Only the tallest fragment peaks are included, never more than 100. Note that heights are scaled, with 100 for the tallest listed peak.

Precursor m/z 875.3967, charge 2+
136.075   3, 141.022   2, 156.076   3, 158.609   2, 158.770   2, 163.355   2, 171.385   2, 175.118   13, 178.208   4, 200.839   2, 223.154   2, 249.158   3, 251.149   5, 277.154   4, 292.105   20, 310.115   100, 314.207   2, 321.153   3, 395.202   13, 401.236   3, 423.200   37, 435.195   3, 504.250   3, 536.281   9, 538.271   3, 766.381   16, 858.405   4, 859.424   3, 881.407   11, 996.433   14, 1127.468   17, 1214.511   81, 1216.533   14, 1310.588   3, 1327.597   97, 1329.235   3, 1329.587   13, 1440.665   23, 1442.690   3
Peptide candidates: {"GDHIISMDDVYGGTNR": "firm"}
PTMs: none
Formula: C72H112N22O27S
Calculated mass: 1748.7788 Da
Precursor error: +0.0 ppm
Share of listed intensity explained: 86%
Protein match: cystathionine gamma-lyase (LOC113502164, A0A7E5WG34)
Protein positions: 99-114
Taxon: Trichoplusia ni
Observed mass: 1748.779 Da
Fragment annotation: imm. Y 136.08, y1 175.12, internal HI-CO 223.15, internal HI 251.15, b3-H2O 292.11, b3 310.12, internal IIS 314.21, a4 395.20, b4 423.20, b8++ 435.20, y5 504.25, b5 536.28, y7 766.38, y8 881.41, y9 996.43, y10 1127.47, y11 1214.51, y12-NH3 1310.59, y12 1327.60, y13 1440.67

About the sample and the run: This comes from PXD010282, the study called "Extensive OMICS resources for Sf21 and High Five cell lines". Species in the dataset: Spodoptera frugiperda and Trichoplusia ni. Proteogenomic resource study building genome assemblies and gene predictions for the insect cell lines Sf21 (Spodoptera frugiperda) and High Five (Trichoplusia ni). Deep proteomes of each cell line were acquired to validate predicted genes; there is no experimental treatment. Sample details: strain: High Five; material: cells; extract: tryptic peptides, high pH reversed-phase prefractionated; method: MaxQuant Andromeda peak list, HCD FTMS. The peptides result from digestion with trypsin. Fragment m/z values are singly charged equivalents where a charge could be assigned, and as recorded otherwise.